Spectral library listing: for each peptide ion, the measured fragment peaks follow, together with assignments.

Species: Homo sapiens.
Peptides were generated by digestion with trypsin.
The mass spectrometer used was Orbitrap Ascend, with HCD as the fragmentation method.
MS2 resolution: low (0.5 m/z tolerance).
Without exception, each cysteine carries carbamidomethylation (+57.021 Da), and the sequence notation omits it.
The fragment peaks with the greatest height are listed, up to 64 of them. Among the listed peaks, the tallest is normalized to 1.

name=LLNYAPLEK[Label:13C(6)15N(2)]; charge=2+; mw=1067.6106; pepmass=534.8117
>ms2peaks
	955.6 (0.186) y8
	912.6 (0.145)
	843.4 (0.057) y7 iso1
	842.5 (0.910) y7
	825.4 (0.146) y7-17
	799.5 (0.608)
	798.5 (0.234)
	793.5 (0.235)
	728.5 (0.307) y6
	712.5 (0.064)
	711.5 (0.053) y6-17
	688.3 (0.057)
	630.4 (0.122)
	599.4 (0.103)
	598.4 (0.095)
	565.4 (0.403) y5
	547.4 (0.065)
	525.7 (0.252) precursor-18(2+)
	517.3 (0.226)
	495.5 (0.054) y4 iso1
	494.3 (1.000) y4
	493.4 (0.046)
	476.3 (0.083) y4-18 or a4
	446.2 (0.054)
	445.1 (0.042)
	427.3 (0.056)
	426.2 (0.126)
	421.2 (0.044)
	417.2 (0.053)
	411.3 (0.058)
	404.5 (0.076)
	397.2 (0.047) y3
	391.1 (0.048)
	358.1 (0.046)
	349.2 (0.107)
	341.2 (0.089) b3
	340.2 (0.210)
	339.2 (0.055)
	284.2 (0.119) y2
	278.1 (0.079)
	270.1 (0.079)
	266.2 (0.063) y2-18
	258.1 (0.070)
	250.1 (0.080)
	248.1 (0.079)
	243.1 (0.116)
	242.2 (0.259)
	231.1 (0.064)
	230.1 (0.097)
	228.1 (0.078)
	227.2 (0.214) b2
	211.1 (0.066)
	201.1 (0.063)
	199.1 (0.648) a2
	185.1 (0.055)
	183.1 (0.073)
	175.1 (0.080)
	155.1 (0.047) y1
	143.1 (0.110)
	137.1 (0.088)
	136.1 (0.161) immonium Y
	130.1 (0.075)
	129.1 (0.345)
	120.1 (0.080)
Estimated confidence: very high